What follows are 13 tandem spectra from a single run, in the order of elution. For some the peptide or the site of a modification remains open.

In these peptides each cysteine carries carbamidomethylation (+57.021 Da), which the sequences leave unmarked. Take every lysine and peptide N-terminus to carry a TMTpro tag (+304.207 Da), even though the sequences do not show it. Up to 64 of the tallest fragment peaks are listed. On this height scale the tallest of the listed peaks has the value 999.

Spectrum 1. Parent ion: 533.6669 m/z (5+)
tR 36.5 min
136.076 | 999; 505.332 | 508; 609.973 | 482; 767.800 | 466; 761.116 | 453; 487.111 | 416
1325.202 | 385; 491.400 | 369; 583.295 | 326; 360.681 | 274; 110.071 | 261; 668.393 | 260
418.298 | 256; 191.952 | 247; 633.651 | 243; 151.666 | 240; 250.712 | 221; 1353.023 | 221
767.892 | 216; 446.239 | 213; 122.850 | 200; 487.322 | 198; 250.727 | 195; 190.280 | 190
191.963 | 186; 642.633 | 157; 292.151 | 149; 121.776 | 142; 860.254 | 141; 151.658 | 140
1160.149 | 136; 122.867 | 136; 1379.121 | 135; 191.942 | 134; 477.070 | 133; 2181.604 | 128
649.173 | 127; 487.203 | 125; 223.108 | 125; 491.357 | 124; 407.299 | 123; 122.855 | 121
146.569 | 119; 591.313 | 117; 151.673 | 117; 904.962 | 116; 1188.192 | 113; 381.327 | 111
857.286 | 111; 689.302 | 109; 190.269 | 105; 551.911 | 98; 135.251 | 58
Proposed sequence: LSYAGGRPPSY[Phospho]AGSPVHHAAER
Confidence in the match: 55%
Competing matches: LSYAGGRPPSYAGS[Phospho]PVHHAAER (prob. 25%); LSYAGGRPPS[Phospho]YAGSPVHHAAER (prob. 10%)
The fragments leave the site open.
Ions assigned (best match): 110.071: imm H, 136.076: imm Y, 292.151: y5^2, 360.681: y6^2, 418.298: b1, 446.239: y4, 487.322: b2-18, 505.332: b2, 583.295: y5, 642.633: y18^3, 668.393: b3

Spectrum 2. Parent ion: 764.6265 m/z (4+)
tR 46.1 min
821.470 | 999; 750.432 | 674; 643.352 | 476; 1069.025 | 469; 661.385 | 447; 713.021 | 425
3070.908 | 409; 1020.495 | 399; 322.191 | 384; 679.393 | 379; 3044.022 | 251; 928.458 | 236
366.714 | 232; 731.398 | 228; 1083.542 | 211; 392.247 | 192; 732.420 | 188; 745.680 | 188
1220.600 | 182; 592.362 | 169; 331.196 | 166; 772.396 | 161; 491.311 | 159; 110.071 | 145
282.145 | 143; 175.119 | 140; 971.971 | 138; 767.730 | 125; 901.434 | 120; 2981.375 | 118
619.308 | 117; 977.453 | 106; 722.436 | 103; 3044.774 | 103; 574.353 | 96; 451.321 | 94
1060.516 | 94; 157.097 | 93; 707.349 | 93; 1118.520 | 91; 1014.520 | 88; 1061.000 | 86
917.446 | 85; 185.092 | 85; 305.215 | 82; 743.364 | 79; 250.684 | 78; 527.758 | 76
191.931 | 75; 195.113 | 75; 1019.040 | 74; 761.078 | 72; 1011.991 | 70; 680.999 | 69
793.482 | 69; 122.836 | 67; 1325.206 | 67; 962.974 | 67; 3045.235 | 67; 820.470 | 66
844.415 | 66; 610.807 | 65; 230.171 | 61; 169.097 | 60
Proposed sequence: SVTSAAPPSPATTHQHS[Phospho]LEEPSNGIR
Confidence in the match: 99%
Competing matches: n/a
Precursor mass error: +1.2 ppm; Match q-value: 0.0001
Ions assigned: 110.071: imm H, 157.097: PS-28 internal, 169.097: AP internal, 175.119: y1, 185.092: PS internal, 195.113: PP internal, 282.145: PPS internal, 305.215: tag ion, 392.247: b1, 491.311: b2, 574.353: b3-18, 592.362: b3, 610.807: y11-98^2, 643.352: y6, 661.385: b4-18, 679.393: b4, 722.436: a5, 732.420: b5-18, 743.364: y13-98^2, 745.680: y20^3, 750.432: b5, 772.396: y7, 821.470: b6, 844.415: y15-98^2, 901.434: y8, 928.458: y17-98^2, 971.971: y18-98^2, 977.453: y17^2, 1014.520: y9, 1020.495: y19-98^2, 1069.025: b18-18^2, 1083.542: y10-98, 1220.600: y11-98

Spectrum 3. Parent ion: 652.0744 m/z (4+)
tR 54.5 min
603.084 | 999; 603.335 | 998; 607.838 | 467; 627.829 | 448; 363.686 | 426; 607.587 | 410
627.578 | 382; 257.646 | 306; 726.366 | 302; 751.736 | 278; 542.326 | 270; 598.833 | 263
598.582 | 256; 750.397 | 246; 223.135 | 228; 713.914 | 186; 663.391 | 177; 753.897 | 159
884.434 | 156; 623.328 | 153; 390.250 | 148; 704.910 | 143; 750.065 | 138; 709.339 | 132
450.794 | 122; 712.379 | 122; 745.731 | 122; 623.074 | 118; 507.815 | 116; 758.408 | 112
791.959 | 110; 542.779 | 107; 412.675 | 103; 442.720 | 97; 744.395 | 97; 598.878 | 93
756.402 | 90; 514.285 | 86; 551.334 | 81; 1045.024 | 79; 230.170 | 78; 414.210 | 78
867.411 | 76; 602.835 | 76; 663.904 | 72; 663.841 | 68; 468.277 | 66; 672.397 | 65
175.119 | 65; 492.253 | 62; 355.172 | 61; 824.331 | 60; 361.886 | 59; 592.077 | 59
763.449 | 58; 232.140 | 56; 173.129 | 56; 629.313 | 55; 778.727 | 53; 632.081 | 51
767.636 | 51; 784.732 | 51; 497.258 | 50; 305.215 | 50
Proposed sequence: YKNS[Phospho]LETVGTPDS[Phospho]GRGR
Confidence in the match: 99%
Competing matches: n/a
Precursor mass error: +3.4 ppm
Ions assigned: 175.119: y1, 223.135: y4^2, 232.140: y2, 257.646: y5-98^2, 305.215: tag ion, 363.686: y7-98^2, 412.675: y7^2, 414.210: y8-98^2, 442.720: y9-98^2, 450.794: b2^2, 468.277: b1, 492.253: y10-98^2, 507.815: b3^2, 514.285: y5-98, 542.326: b4-98^2, 542.779: y11-98^2, 627.578: parent-98^4, 627.829: parent-98^4 M+1, 629.313: y6-98, 663.391: b6-98^2, 663.841: y13-98^2, 712.379: b6^2, 713.914: b7-98^2, 726.366: y7-98, 753.897: b7-18^2, 763.449: b8-98^2, 791.959: b9-98^2, 884.434: y9-98

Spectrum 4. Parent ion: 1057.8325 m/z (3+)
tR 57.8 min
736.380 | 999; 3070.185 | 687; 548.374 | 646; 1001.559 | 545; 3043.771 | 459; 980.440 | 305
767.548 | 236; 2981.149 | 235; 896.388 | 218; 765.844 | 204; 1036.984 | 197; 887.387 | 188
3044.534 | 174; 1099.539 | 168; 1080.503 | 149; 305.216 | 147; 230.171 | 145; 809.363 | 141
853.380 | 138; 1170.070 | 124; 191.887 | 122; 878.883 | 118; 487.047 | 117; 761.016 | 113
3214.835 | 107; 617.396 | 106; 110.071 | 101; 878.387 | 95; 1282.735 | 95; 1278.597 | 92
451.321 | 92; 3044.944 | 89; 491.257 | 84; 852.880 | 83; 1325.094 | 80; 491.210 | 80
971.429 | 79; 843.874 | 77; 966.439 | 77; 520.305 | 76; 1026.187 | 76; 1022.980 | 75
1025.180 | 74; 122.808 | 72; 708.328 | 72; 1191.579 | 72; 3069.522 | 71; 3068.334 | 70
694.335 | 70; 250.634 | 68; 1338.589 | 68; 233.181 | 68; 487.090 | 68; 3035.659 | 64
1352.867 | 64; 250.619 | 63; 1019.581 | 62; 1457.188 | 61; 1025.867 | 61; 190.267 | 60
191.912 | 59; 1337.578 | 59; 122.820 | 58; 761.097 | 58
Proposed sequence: SQTDPCSPTHDSSSPALPTGES[Phospho]PK
Confidence in the match: 98%
Competing matches: n/a
Precursor mass error: +1.0 ppm
Ions assigned: 110.071: imm H, 305.216: tag ion, 451.321: y1, 520.305: b2, 548.374: y2, 617.396: y3-98, 708.328: b10^2, 736.380: b4, 765.844: b11^2, 809.363: b12^2, 843.874: b13-18^2, 852.880: b13^2, 853.380: b13^2 M+1, 887.387: b14-18^2, 896.388: b14^2, 971.429: b16-18^2, 980.440: b16^2, 1001.559: y7-98, 1025.180: parent-98^3, 1036.984: b17^2, 1080.503: b7, 1099.539: y7, 1278.597: b9, 1282.735: y10-98

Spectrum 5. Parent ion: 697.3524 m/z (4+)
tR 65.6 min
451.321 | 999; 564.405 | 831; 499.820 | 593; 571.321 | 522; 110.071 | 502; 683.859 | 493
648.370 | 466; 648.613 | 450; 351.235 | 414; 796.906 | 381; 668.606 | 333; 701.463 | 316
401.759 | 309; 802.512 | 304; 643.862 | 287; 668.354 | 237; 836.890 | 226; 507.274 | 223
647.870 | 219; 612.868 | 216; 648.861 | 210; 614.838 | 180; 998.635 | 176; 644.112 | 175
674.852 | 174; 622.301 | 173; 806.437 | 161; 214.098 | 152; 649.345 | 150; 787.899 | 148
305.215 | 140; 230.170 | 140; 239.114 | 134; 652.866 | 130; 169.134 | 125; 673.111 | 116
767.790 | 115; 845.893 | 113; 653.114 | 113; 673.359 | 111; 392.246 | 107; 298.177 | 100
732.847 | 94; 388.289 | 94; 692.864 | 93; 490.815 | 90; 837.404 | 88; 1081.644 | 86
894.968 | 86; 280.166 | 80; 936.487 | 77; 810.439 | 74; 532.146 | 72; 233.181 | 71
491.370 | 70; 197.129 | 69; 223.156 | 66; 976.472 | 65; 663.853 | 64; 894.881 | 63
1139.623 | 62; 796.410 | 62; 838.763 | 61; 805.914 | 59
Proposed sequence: SDDSKSS[Phospho]S[Phospho]PEPVTHLK
Confidence in the match: 85%
Competing matches: SDDSKS[Phospho]SS[Phospho]PEPVTHLK (prob. 10%)
The fragments leave the site open.
Precursor mass error: +1.7 ppm; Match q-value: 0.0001
Ions assigned (best match): 110.071: imm H, 169.134: PV-28 internal, 197.129: PV internal, 239.114: TH internal, 280.166: PVT-18 internal, 298.177: PVT internal, 305.215: tag ion, 351.235: y3^2, 392.246: b1, 401.759: y4^2, 451.321: y1, 490.815: y6-18^2, 499.820: y6^2, 507.274: b2, 564.405: y2, 571.321: b5^2, 612.868: y8^2, 614.838: b6^2, 622.301: b3, 649.345: b7-98^2, 701.463: y3, 732.847: b8-98^2, 802.512: y4, 845.893: b10-98^2, 894.881: b10^2, 998.635: y6

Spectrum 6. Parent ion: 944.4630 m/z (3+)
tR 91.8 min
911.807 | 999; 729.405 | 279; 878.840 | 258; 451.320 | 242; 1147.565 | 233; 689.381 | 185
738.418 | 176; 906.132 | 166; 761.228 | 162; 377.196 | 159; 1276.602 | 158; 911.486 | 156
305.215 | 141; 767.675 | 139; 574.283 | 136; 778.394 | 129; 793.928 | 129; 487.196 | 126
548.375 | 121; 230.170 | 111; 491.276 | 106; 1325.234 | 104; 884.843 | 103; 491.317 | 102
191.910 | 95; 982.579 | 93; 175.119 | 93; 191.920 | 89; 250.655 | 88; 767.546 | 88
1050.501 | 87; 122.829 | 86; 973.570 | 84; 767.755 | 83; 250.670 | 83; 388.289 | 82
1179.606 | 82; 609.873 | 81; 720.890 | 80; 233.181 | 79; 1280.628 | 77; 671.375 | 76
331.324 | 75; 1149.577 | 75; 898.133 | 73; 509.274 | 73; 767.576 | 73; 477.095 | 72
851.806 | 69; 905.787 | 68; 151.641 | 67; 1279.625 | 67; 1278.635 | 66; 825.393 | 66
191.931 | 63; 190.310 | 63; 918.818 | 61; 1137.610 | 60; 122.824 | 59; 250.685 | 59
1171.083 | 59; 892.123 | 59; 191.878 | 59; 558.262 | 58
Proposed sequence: S[Phospho]RSERDVLLDEPPQGLYDAMR
Confidence in the match: 60%
Competing matches: SRS[Phospho]ERDVLLDEPPQGLYDAMR (prob. 30%)
The fragments leave the site open.
Ions assigned (best match): 175.119: y1, 305.215: tag ion, 377.196: y3, 509.274: b6-98^2, 558.262: b6^2, 574.283: y10^2, 729.405: b10-98^2, 778.394: b10^2, 793.928: b11-98^2, 825.393: y7, 911.807: parent-98^3, 1050.501: y9, 1147.565: y10, 1276.602: y11

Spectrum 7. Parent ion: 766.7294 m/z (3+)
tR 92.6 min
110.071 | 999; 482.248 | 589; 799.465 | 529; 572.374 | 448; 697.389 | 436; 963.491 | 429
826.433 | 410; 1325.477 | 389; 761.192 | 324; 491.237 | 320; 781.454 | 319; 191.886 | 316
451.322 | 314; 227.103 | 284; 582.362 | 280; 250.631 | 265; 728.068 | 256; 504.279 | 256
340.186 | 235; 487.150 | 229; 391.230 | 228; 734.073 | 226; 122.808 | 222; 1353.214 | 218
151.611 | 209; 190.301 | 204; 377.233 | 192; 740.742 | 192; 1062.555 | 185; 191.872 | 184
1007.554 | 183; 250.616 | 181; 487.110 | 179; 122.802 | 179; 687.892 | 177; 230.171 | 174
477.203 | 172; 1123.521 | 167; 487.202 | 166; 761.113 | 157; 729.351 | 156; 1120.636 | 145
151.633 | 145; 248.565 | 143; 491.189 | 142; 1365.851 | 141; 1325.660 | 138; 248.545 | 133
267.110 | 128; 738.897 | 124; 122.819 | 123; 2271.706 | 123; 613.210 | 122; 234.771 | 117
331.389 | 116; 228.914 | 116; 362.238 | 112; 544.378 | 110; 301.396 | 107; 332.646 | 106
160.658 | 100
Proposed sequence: GPLSS[Phospho]APEIVHEDMK
Confidence in the match: 75%
Competing matches: GPLS[Phospho]SAPEIVHEDMK (prob. 20%)
The fragments leave the site open.
Ions assigned (best match): 110.071: imm H, 227.103: PE internal, 267.110: HE internal, 340.186: PEI internal, 362.238: b1, 451.322: y1, 482.248: y5^2, 544.378: a3, 572.374: b3, 582.362: y2, 687.892: b11-98^2, 697.389: y3, 734.073: parent-98^3, 799.465: b6-98, 826.433: y4, 963.491: y5, 1062.555: y6

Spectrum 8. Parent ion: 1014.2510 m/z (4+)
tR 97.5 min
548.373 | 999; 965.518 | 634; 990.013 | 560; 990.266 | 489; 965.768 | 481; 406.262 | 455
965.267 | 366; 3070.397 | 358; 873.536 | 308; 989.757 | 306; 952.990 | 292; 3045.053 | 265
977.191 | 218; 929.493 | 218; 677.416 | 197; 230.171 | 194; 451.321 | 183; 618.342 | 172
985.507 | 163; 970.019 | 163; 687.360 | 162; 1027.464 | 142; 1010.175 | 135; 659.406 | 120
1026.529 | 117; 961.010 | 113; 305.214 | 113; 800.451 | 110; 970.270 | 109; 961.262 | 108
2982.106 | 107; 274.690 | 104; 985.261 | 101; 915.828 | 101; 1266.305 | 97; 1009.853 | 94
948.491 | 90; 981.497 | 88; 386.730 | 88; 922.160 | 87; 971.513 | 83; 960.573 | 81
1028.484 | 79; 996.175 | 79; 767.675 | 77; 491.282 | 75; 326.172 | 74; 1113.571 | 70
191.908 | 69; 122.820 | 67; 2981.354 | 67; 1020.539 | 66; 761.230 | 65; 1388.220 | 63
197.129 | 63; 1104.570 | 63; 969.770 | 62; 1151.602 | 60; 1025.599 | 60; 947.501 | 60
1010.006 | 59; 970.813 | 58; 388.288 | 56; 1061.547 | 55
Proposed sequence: TPDS[Phospho]LEPSPLKES[Phospho]PCRDSLESSPVEPK
Confidence in the match: 80%
Competing matches: TPDSLEPS[Phospho]PLKES[Phospho]PCRDSLESSPVEPK (prob. 10%); TPDS[Phospho]LEPS[Phospho]PLKESPCRDSLESSPVEPK (prob. 10%)
The fragments leave the site open.
Ions assigned (best match): 274.690: y2^2, 305.214: tag ion, 326.172: PVE internal, 406.262: b1, 451.321: y1, 548.373: y2, 618.342: b3, 659.406: y3-18, 677.416: y3, 687.360: b4-98, 800.451: b5-98, 873.536: y5, 929.493: b6-98, 948.491: y19^3, 952.990: y14^2, 960.573: y6, 989.757: parent-98^4, 990.013: parent-98^4 M+1, 990.266: parent-98^4 M+2, 1009.853: y21^3, 1010.006: parent-17^4, 1027.464: b6, 1113.571: b8-98

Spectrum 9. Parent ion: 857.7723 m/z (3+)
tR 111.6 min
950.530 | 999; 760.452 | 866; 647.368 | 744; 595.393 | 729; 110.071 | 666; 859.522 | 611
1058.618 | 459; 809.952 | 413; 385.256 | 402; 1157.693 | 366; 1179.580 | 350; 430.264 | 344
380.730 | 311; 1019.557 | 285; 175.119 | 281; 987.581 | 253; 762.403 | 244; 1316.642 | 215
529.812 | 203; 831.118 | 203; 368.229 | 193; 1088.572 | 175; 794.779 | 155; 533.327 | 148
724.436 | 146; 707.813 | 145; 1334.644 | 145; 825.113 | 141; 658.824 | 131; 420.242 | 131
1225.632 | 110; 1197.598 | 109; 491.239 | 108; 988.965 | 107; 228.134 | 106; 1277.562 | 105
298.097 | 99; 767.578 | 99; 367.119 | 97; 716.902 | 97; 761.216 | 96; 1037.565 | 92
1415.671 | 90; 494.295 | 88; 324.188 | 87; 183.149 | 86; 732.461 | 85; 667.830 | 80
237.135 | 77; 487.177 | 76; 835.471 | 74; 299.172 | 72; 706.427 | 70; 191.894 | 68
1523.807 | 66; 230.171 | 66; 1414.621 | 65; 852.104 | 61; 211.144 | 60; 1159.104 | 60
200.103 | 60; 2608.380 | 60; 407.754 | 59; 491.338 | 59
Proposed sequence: DLNLVQAVHCS[Phospho]PEEPIPIR
Confidence in the match: 99%
Competing matches: n/a
Precursor mass error: +2.4 ppm; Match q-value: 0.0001
Ions assigned: 110.071: imm H, 175.119: y1, 183.149: PI-28 internal, 200.103: QA internal, 211.144: PI internal, 228.134: LN internal, 237.135: VH internal, 298.097: HC internal, 299.172: VQA internal, 368.229: y3-17, 385.256: y3, 420.242: b1, 533.327: b2, 595.393: y5, 647.368: b3, 658.824: y11-98^2, 706.427: y6-18, 707.813: y11^2, 724.436: y6, 732.461: a4, 760.452: b4, 762.403: b11-98^2, 825.113: parent-98^3, 835.471: y7-18, 852.104: parent-17^3, 859.522: b5, 950.530: y8, 987.581: b6, 988.965: b14^2, 1019.557: y9-98, 1058.618: b7, 1157.693: b8, 1179.580: y10-98, 1277.562: y10, 1316.642: y11-98, 1414.621: y11, 1523.807: b11-98

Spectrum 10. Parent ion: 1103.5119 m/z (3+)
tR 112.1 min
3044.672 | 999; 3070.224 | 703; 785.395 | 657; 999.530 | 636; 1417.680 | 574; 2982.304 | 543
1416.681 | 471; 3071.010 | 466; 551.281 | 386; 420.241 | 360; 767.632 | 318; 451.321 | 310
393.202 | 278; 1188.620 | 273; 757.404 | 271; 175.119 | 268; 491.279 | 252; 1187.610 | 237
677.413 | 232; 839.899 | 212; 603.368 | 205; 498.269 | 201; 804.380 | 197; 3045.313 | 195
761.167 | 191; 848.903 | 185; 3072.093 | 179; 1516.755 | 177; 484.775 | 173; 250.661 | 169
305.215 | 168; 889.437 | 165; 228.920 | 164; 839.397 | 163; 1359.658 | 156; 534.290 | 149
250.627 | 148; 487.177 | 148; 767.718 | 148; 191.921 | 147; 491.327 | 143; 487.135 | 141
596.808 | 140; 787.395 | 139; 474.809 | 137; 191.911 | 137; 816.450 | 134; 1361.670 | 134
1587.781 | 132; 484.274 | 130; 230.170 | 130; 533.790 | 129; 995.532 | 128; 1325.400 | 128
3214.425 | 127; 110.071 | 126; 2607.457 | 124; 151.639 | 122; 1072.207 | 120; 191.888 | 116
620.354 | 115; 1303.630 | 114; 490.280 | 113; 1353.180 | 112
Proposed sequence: DMPHPLAGS[Phospho]SSEEAVGGDSTPSPDLLMAR
Confidence in the match: 85%
Competing matches: DMPHPLAGSS[Phospho]SEEAVGGDSTPSPDLLMAR (prob. 5%); DMPHPLAGSSS[Phospho]EEAVGGDSTPSPDLLMAR (prob. 5%)
The fragments leave the site open.
Precursor mass error: +2.3 ppm; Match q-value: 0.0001
Ions assigned (best match): 110.071: imm H, 175.119: y1, 305.215: tag ion, 393.202: b4^2, 420.241: b1, 490.280: y4, 498.269: b6^2, 533.790: b7^2, 534.290: b7^2 M+1, 551.281: b2, 596.808: b9-98^2, 603.368: y5, 757.404: a4, 785.395: b4, 995.532: b6, 999.530: y9, 1187.610: y11, 1188.620: y11 M+1, 1359.658: y13, 1416.681: y14, 1417.680: b26-98^2

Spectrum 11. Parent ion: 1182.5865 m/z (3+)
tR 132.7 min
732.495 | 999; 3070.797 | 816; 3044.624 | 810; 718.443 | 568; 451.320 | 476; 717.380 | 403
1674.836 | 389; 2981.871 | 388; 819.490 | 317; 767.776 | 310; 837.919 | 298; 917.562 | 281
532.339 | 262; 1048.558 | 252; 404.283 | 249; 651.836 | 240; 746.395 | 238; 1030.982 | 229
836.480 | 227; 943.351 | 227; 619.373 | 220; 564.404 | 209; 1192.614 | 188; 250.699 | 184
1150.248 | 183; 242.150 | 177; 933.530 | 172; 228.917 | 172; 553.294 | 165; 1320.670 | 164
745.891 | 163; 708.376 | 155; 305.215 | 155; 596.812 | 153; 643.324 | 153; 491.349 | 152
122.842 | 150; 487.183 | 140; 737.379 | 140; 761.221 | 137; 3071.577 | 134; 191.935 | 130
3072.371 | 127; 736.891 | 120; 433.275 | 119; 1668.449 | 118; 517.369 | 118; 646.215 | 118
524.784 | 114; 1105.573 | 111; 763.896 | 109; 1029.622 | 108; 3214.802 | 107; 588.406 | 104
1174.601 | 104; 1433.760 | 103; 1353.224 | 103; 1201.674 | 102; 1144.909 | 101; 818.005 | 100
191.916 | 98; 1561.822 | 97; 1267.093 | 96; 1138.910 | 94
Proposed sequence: QVSVTNDGSQLGALVPSECGDLS[Phospho]DPALK
Confidence in the match: 90%
Competing matches: n/a
Precursor mass error: -6.8 ppm; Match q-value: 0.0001
Ions assigned: 242.150: LGA internal, 305.215: tag ion, 433.275: b1, 451.320: y1, 532.339: b2, 564.404: y2, 619.373: b3, 646.215: PSECGD internal, 718.443: b4, 732.495: y4, 819.490: b5, 837.919: y13-98^2, 933.530: b6, 1029.622: y7-98, 1048.558: b7, 1105.573: b8, 1174.601: b9-18, 1192.614: b9, 1201.674: y9-98, 1320.670: b10, 1433.760: b11, 1561.822: b13, 1674.836: y13-98

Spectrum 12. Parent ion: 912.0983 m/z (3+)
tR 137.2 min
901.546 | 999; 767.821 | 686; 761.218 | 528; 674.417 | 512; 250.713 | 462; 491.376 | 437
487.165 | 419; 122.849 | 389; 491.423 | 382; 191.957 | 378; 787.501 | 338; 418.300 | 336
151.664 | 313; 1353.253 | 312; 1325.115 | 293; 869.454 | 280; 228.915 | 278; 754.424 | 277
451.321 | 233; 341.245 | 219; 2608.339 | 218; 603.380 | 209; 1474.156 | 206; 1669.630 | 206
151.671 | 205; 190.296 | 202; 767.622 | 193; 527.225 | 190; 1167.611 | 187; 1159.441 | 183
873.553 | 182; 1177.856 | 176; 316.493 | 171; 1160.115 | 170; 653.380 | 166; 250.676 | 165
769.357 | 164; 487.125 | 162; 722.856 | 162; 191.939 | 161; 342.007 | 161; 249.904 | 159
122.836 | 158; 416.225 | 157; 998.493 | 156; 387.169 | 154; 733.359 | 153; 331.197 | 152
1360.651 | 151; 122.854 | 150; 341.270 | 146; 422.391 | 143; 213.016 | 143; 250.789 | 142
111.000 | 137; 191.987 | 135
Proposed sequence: LGAGALNPGS[Phospho]YAS[Phospho]LEDTSDK
Confidence in the match: 70%
Competing matches: LGAGALNPGSY[Phospho]AS[Phospho]LEDTSDK (prob. 15%); LGAGALNPGS[Phospho]Y[Phospho]ASLEDTSDK (prob. 15%)
The fragments leave the site open.
Ions assigned (best match): 418.300: b1, 451.321: y1, 603.380: b4, 653.380: y3, 674.417: b5, 754.424: y4, 787.501: b6, 869.454: y5, 873.553: a7, 901.546: b7, 998.493: y6

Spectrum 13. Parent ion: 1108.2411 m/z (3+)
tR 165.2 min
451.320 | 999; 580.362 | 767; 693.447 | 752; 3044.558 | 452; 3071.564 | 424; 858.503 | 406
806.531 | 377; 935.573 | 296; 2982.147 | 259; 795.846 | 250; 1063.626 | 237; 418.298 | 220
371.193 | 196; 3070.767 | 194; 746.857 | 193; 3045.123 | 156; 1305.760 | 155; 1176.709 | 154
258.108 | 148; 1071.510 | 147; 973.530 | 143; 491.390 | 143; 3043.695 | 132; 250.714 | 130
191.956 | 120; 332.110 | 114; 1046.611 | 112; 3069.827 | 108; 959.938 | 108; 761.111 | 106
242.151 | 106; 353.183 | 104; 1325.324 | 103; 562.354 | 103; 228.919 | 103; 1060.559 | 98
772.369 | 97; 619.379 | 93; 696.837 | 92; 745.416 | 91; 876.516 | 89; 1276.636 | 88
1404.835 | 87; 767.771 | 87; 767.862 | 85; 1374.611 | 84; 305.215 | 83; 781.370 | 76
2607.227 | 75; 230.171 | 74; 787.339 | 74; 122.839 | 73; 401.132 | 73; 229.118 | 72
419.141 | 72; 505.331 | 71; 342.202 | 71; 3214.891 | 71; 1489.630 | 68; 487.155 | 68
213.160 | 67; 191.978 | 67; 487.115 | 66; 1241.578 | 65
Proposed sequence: LSNGS[Phospho]IDSTDDTSQIVELQELLEK
Confidence in the match: 98%
Competing matches: n/a
Precursor mass error: +8.7 ppm
Ions assigned: 213.160: IV internal, 229.118: ID internal, 242.151: QI internal, 258.108: QE internal, 305.215: tag ion, 332.110: TDD internal, 342.202: IVE internal, 353.183: ELQ-18 internal, 371.193: ELQ internal, 418.298: b1, 419.141: DSTD internal, 451.320: y1, 505.331: b2, 562.354: y2-18, 580.362: y2, 619.379: b3, 693.447: y3, 745.416: b5-98, 806.531: y4, 858.503: b6-98, 935.573: y5, 973.530: b7-98, 1046.611: y6-17, 1060.559: b8-98, 1063.626: y6, 1071.510: b7, 1176.709: y7, 1241.578: b9-18, 1276.636: b10-98, 1305.760: y8, 1374.611: b10, 1404.835: y9, 1489.630: b11

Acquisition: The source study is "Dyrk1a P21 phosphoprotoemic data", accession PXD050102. Species: Mus musculus. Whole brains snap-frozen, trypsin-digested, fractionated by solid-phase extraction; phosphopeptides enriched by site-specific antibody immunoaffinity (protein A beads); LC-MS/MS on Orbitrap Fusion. Experimental condition: material: whole brain; time: postnatal day 21; extract: phosphopeptide immunoaffinity enrichment. Proteolytic enzyme: trypsin. The instrument was Orbitrap Fusion, and the fragmentation method was HCD.